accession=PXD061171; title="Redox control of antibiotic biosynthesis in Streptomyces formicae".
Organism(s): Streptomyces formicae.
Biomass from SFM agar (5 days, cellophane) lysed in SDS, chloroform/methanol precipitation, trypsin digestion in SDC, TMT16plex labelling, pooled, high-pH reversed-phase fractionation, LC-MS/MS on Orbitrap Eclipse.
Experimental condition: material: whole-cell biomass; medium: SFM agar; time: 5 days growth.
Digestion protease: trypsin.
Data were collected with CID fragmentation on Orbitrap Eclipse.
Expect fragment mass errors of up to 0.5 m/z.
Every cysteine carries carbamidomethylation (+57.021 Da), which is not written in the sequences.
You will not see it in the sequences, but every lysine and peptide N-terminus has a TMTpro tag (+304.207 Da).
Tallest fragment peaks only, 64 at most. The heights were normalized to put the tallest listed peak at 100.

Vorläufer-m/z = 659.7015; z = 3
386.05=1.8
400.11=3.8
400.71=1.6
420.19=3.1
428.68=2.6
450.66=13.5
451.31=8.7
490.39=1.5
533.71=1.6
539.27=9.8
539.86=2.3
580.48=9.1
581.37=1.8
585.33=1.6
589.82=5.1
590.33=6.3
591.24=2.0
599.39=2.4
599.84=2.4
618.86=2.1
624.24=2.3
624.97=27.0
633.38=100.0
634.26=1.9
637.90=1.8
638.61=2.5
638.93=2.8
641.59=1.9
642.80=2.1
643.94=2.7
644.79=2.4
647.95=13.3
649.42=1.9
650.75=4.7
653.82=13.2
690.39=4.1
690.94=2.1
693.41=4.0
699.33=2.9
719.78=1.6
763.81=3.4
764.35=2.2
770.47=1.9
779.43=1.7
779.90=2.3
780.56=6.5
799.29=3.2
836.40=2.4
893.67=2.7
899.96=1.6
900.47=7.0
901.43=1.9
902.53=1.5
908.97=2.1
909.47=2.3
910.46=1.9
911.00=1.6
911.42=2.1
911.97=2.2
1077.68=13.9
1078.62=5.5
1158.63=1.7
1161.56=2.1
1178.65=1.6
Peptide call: DGNAHTPSLSLEK (99%)
PTMs: only the fixed ones | Molecular formula: C73[13C]14H143N19[15N]4O28 | Calculated mass: 1976.0824 Da | Precursor error: +0.1 ppm | Matched intensity: 32% | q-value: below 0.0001 | From protein: Iron(III) dicitrate transport system, periplasmic iron-binding protein FecB (KY5_3421, A0A291Q9R6) | Position in protein: 247-259 | Precursor neutral mass: 1976.083 Da | Stretches of unproven order: G2-H5, P7-S8
Annotation:
386.05=1.8 <n/a>
400.11=3.8 <n/a>
400.71=1.6 <n/a>
420.19=3.1 <b1>
428.68=2.6 <n/a>
450.66=13.5 <b6++>
451.31=8.7 <y1>
490.39=1.5 <n/a>
533.71=1.6 <n/a>
539.27=9.8 <y7++>
539.86=2.3 <n/a>
580.48=9.1 <y2>
581.37=1.8 <y2 iso1>
585.33=1.6 <n/a>
589.82=5.1 <y8++>
590.33=6.3 <n/a>
591.24=2.0 <n/a>
599.39=2.4 <b9++>
599.84=2.4 <n/a>
618.86=2.1 <n/a>
624.24=2.3 <n/a>
624.97=27.0 <n/a>
633.38=100.0 <n/a>
634.26=1.9 <n/a>
637.90=1.8 <n/a>
638.61=2.5 <n/a>
638.93=2.8 <n/a>
641.59=1.9 <n/a>
642.80=2.1 <b10++>
643.94=2.7 <n/a>
644.79=2.4 <n/a>
647.95=13.3 <n/a>
649.42=1.9 <n/a>
650.75=4.7 <n/a>
653.82=13.2 <parent-H2O+++>
690.39=4.1 <n/a>
690.94=2.1 <n/a>
693.41=4.0 <y3>
699.33=2.9 <n/a>
719.78=1.6 <n/a>
763.81=3.4 <n/a>
764.35=2.2 <n/a>
770.47=1.9 <n/a>
779.43=1.7 <n/a>
779.90=2.3 <n/a>
780.56=6.5 <y4>
799.29=3.2 <b5>
836.40=2.4 <n/a>
893.67=2.7 <y5>
899.96=1.6 <n/a>
900.47=7.0 <b6>
901.43=1.9 <b6 iso1>
902.53=1.5 <n/a>
908.97=2.1 <n/a>
909.47=2.3 <n/a>
910.46=1.9 <n/a>
911.00=1.6 <n/a>
911.42=2.1 <n/a>
911.97=2.2 <n/a>
1077.68=13.9 <y7>
1078.62=5.5 <y7 iso1>
1158.63=1.7 <n/a>
1161.56=2.1 <n/a>
1178.65=1.6 <n/a>